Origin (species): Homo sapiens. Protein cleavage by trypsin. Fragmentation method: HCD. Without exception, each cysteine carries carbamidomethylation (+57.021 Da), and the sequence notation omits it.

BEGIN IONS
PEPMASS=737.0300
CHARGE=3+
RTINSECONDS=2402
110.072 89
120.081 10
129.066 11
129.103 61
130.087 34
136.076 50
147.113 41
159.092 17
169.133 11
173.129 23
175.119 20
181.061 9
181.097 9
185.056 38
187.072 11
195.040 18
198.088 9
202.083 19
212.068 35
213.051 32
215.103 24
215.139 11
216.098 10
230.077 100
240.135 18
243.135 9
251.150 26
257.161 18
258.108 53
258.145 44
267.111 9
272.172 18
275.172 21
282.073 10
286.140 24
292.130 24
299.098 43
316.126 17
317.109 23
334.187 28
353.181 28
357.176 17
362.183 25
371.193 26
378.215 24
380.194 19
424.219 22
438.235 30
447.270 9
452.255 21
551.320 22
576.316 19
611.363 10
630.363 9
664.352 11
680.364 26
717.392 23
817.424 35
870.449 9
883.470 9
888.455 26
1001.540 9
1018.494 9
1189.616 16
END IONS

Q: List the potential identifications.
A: DNSQPVHLESTIAHEIYQK (0.90)

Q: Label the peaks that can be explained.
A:
| m/z | ion |
|---|---|
| 110.072 | imm. H |
| 129.103 | y1-H2O |
| 130.087 | y1-NH3 |
| 136.076 | imm. Y |
| 147.113 | y1 |
| 198.088 | int. SQ-H2O |
| 202.083 | a2 |
| 212.068 | b2-H2O |
| 213.051 | b2-NH3 |
| 215.139 | int. TI |
| 216.098 | int. SQ |
| 230.077 | b2 |
| 243.135 | int. LE |
| 251.150 | int. HL |
| 257.161 | y2-H2O |
| 258.145 | y2-NH3 |
| 267.111 | int. HE |
| 275.172 | y2 |
| 292.130 | int. YQ |
| 299.098 | b3-H2O |
| 317.109 | b3 |
| 334.187 | int. PVH |
| 362.183 | int. HLE-H2O |
| 380.194 | int. HLE |
| 438.235 | y3 |
| 447.270 | int. PVHL |
| 551.320 | y4 |
| 576.316 | int. PVHLE |
| 680.364 | y5 |
| 817.424 | y6 |
| 870.449 | y7-H2O |
| 888.455 | y7 |
| 1001.540 | y8 |
| 1189.616 | y10 |